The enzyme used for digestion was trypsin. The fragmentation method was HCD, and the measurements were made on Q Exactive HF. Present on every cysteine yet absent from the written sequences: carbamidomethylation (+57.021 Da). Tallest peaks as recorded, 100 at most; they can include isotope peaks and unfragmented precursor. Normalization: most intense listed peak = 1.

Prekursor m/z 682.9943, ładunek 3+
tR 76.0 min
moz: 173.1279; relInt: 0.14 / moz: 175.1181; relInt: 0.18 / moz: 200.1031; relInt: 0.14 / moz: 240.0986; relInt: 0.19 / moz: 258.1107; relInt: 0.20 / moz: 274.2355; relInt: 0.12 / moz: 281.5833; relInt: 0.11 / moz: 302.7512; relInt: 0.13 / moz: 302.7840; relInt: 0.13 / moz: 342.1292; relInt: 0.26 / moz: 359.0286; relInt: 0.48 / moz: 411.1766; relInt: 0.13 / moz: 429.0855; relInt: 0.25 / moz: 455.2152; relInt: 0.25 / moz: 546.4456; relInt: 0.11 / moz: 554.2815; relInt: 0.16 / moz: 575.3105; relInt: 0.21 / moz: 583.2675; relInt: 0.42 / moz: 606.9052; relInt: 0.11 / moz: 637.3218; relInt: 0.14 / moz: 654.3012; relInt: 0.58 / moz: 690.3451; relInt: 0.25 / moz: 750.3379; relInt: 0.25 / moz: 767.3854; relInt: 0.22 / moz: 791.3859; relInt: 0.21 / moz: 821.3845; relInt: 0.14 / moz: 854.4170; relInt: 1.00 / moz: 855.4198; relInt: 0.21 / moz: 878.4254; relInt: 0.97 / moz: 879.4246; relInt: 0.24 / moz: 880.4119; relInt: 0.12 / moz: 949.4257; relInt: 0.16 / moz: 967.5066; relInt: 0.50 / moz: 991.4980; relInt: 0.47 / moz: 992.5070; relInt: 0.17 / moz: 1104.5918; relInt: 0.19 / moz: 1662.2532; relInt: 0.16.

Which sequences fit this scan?
TM[+15.9949]TTEAVAQMLSIAMYNR
Assignment confidence: 0.98
Alternative assignments: none found

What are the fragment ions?
y1 175.1181; internal AQ 200.1031; y4 583.2675; y5 654.3012; y12-NH3²⁺ 690.3451; b7 750.3379; y6 767.3854; b8 821.3845; y7 854.4170; y7 13C 855.4198; b9 949.4257; y8 967.5066